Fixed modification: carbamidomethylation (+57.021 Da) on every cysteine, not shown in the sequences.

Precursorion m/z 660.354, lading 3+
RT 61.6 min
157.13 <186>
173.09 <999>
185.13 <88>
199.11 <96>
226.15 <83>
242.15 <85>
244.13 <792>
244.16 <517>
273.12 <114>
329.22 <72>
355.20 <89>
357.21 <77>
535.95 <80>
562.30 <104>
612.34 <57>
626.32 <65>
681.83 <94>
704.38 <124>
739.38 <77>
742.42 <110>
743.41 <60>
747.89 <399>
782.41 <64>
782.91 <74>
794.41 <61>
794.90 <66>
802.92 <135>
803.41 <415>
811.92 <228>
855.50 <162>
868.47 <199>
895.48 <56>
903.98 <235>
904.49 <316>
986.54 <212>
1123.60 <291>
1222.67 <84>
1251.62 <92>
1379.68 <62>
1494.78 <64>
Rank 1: TAALQSGQVHMINRVEPK (prob. 99%)
Mods: none
Elemental formula: C84H143N27O26S
Theoretical neutral mass: 1978.0418 Da
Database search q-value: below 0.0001
Source protein: Peptide/nickel/opine uptake family ABC transporter, periplasmic substrate-binding protein (SPO2995, Q5LP55)
Location: 281-298
Protein's organism: Ruegeria pomeroyi
Measured neutral mass: 1978.040 Da
Stretches of unproven order: T1-A2, G7-Q8, N13-E16, P17-K18
Annotation:
157.13 <186> "AL-CO internal"
173.09 <999> "b2"
185.13 <88> "AL internal"
199.11 <96> "none"
226.15 <83> "y2-H2O"
242.15 <85> "LQ internal"
244.13 <792> "b3"
244.16 <517> "y2"
273.12 <114> "QSG internal"
329.22 <72> "a4"
355.20 <89> "y3-H2O"
357.21 <77> "b4"
535.95 <80> "none"
562.30 <104> "y9^2"
612.34 <57> "none"
626.32 <65> "none"
681.83 <94> "none"
704.38 <124> "y12^2"
739.38 <77> "none"
742.42 <110> "y6"
743.41 <60> "none"
747.89 <399> "y13^2"
782.41 <64> "none"
782.91 <74> "none"
794.41 <61> "none"
794.90 <66> "none"
802.92 <135> "y14-H2O^2"
803.41 <415> "y14-NH3^2"
811.92 <228> "y14^2"
855.50 <162> "y7"
868.47 <199> "none"
895.48 <56> "y16-NH3^2"
903.98 <235> "y16^2"
904.49 <316> "y16^2 isotope"
986.54 <212> "y8"
1123.60 <291> "y9"
1222.67 <84> "y10"
1251.62 <92> "none"
1379.68 <62> "none"
1494.78 <64> "y13"

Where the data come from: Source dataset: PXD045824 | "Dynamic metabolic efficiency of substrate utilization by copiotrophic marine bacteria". The study's record names Alteromonas macleodii and Ruegeria pomeroyi DSS-3. Recorded for this sample: strain: DSS-3; material: cells; medium: acetate. Protein digestion was performed with trypsin. Data acquired on Orbitrap Fusion.